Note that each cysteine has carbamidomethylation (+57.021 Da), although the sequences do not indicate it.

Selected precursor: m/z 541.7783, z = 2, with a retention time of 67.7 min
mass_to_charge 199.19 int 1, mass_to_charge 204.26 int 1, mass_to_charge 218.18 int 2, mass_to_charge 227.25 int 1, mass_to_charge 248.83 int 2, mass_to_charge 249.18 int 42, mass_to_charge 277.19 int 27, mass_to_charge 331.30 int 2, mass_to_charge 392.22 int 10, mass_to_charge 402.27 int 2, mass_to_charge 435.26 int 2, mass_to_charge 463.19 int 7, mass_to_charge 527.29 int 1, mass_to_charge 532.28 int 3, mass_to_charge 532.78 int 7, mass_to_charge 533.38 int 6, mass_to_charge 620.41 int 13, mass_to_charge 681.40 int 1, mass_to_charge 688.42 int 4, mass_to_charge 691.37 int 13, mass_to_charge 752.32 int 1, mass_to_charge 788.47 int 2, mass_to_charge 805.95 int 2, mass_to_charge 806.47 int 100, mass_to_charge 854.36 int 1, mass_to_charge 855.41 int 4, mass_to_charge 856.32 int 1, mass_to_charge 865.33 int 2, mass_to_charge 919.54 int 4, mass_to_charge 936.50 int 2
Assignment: YLDASMALAK - 99%
Modified residues: none; Molecular formula: C48H79N11O15S; Calculated monoisotopic mass: 1081.5478 Da; Precursor mass error: -5.3 ppm; Share of listed intensity explained: 91%; Bonds covered: 9 of 9; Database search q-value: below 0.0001; From protein: Glutamate-1-semialdehyde 2,1-aminomutase (AB1Y20_022570, A0AB34JHJ5); Organism: Prymnesium parvum; Measured neutral mass: 1081.542 Da; Order taken from the database: none
Annotated peaks:
  806.47 y8+
  249.18 a2+
  277.19 b2+
  620.41 y6+
  691.37 y7+
  392.22 b3+
  532.78 p-H2O++
  463.19 b4+
  533.38 y5+
  919.54 y9+
  532.28 b5-H2O+
  402.27 y4+
  218.18 y2+
  936.50 b9+
  331.30 y3+
  788.47 y8-H2O+
  752.32 b7+

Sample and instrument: Sample from Prymnesium parvum. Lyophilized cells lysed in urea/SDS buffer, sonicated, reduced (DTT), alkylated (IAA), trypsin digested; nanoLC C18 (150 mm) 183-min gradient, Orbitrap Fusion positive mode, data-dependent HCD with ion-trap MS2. Experimental condition: strain: 12B1; material: lyophilized cell pellet; extract: tryptic peptides (urea/SDS lysate). The peptides come from proteins digested with trypsin. Instrument and fragmentation method: Orbitrap Fusion, CID. The fragment scans are low resolution (about ±0.5 m/z).